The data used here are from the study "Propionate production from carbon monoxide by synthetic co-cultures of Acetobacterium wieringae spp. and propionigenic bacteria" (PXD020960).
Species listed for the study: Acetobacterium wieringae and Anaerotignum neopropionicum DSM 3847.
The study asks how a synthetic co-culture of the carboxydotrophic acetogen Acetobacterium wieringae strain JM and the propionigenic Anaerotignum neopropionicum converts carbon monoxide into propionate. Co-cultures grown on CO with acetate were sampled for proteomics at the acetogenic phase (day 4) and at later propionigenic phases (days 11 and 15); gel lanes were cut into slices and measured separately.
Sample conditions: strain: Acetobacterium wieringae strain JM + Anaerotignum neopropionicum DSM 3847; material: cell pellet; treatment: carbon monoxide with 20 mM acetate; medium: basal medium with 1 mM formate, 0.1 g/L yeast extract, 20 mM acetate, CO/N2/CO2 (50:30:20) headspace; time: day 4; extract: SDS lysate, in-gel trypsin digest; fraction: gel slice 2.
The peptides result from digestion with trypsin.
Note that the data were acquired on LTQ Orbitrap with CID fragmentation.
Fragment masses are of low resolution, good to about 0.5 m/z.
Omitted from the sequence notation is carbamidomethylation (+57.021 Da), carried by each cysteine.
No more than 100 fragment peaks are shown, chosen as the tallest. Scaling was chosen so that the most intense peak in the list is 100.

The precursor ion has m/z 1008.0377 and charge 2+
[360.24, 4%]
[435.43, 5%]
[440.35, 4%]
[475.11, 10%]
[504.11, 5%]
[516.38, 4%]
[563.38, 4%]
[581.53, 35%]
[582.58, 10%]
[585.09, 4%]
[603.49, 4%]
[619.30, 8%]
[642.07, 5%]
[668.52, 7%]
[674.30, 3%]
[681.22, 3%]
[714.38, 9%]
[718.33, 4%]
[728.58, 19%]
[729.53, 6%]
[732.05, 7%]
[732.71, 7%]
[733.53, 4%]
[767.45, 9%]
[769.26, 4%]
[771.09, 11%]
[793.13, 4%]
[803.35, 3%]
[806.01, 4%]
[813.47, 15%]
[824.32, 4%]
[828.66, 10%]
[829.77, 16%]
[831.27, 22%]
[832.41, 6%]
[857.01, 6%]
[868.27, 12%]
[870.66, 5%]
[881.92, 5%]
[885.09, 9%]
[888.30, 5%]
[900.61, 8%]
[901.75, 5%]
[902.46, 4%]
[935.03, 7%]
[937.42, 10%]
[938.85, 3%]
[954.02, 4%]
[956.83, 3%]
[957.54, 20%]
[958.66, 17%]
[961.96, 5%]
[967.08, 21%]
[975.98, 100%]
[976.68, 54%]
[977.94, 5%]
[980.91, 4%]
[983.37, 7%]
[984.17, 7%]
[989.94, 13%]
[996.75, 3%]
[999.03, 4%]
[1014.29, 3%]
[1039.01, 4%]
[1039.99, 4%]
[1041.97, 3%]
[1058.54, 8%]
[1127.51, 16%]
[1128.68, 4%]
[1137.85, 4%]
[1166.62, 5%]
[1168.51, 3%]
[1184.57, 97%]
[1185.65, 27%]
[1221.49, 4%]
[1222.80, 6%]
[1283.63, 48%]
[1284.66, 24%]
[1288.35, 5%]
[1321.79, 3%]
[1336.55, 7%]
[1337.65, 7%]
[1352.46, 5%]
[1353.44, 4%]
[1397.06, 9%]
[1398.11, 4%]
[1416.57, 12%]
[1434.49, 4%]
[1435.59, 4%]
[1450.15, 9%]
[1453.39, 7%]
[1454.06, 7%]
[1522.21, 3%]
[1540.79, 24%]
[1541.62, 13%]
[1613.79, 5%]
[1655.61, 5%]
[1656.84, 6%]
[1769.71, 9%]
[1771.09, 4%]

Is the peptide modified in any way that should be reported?
Yes. Modification entry: oxidation on M1.

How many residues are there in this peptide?
Residues: 20.

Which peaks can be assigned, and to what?
b3 at 360.24, b4 at 475.11, y5 at 581.53, y5 iso1 at 582.58, b6 at 619.30, b7-18 at 714.38, y6 at 728.58, y6 iso1 at 729.53, y16^2+ at 771.09, a8 at 803.35, b8-18 at 813.47, y17^2+ at 828.66, b8 at 831.27, b8 iso1 at 832.41, y18^2+ at 885.09, b9 at 888.30, y8 at 900.61, y8 iso1 at 901.75, y9 at 957.54, b10-18 at 983.37, b11 at 1058.54, y11 at 1127.51, y11 iso1 at 1128.68, y12-18 at 1166.62, b13-18 at 1168.51, y12 at 1184.57, y12 iso1 at 1185.65, y13 at 1283.63, y13 iso1 at 1284.66, b15-18 at 1416.57, y16 at 1540.79, y16 iso1 at 1541.62, b18 at 1769.71

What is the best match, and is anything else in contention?
M[+15.9949]VLDSGIVGLGGATFPTHVK - almost certain

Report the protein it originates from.
Ion-translocating oxidoreductase complex subunit C (rnfC_2, A0A1F2PI88, Acetobacterium wieringae), residues 130 to 149.

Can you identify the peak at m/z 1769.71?
The identity of the m/z 1769.71 peak is b18: the first 18 residues (MVLDSGIVGLGGATFPTH), charge 1+.